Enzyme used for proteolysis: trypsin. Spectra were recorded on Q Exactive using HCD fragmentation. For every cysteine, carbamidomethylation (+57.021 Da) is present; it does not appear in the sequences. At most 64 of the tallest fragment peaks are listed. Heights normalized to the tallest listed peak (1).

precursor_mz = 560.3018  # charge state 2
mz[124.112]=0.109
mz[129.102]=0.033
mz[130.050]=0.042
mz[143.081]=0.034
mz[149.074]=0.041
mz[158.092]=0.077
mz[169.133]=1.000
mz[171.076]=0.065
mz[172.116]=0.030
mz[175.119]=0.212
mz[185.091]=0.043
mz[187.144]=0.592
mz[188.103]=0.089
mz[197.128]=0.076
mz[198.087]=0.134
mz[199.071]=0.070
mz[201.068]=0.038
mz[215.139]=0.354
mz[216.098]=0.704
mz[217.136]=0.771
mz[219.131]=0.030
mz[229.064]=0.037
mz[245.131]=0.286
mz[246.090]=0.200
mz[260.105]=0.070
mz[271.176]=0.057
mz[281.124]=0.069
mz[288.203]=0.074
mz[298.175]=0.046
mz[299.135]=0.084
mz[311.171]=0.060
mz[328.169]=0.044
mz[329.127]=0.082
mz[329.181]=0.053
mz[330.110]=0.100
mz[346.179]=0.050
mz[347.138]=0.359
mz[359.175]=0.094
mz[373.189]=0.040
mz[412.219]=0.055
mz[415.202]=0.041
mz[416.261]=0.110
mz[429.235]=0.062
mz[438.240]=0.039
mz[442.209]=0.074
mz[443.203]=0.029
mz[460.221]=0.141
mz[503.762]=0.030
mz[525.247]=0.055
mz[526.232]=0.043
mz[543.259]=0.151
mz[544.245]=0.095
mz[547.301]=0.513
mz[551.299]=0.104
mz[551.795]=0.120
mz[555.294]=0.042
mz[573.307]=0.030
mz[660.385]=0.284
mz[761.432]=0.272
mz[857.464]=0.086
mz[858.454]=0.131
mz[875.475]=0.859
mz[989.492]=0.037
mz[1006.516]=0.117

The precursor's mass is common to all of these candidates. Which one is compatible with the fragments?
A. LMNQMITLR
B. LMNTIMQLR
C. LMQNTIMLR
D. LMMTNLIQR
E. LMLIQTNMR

B
How many b and y ions match? 9 for A, 14 for B, 8 for C, 7 for D and 6 for E.

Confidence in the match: high
Fragment assignments:
175.119  y1
288.203  y2
416.261  y3
547.301  y4
660.385  y5
761.432  y6
875.475  y7
438.240  y7++
1006.516  y8
503.762  y8++
245.131  b2
359.175  b3
460.221  b4
573.307  b5
158.092  y1-NH3
271.176  y2-NH3
857.464  y7-H2O
858.454  y7-NH3
429.235  y7-H2O++
989.492  y8-NH3
442.209  b4-H2O
555.294  b5-H2O
217.136  a2
551.299  prec-H2O++
551.795  prec-NH3++
187.144  int TI-CO
188.103  int NT-CO
197.128  int TI-H2O
198.087  int NT-H2O
215.139  int TI
216.098  int NT
246.090  int MN
260.105  int MQ
311.171  int NTI-H2O
328.169  int TIM-H2O
329.127  int MNT-H2O
329.181  int NTI
346.179  int TIM
347.138  int MNT
373.189  int IMQ